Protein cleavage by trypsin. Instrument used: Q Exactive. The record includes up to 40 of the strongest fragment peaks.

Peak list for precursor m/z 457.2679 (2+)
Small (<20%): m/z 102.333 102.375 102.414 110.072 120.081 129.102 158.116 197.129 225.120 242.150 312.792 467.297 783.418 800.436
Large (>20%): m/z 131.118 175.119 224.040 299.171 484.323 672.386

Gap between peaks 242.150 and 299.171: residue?
The gap equals 57.021 and corresponds to glycine (G), which has a residue mass of 57.021.

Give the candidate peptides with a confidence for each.
IQGMPVIR (confidence 0.99)

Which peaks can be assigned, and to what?
* 175.119 = y1
* 197.129 = int. PV
* 225.120 = b2-NH3
* 242.150 = b2
* 299.171 = b3
* 467.297 = y4-NH3
* 484.323 = y4
* 672.386 = y6
* 783.418 = y7-NH3

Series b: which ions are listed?
b2 and b3.

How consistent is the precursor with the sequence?
Calculation gives m/z 457.2680, hence an error of -0.3 ppm.

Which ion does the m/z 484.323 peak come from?
m/z 484.323 represents y4, namely the last 4 residues (PVIR), charge 1+.

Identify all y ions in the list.
y1, y4 and y6.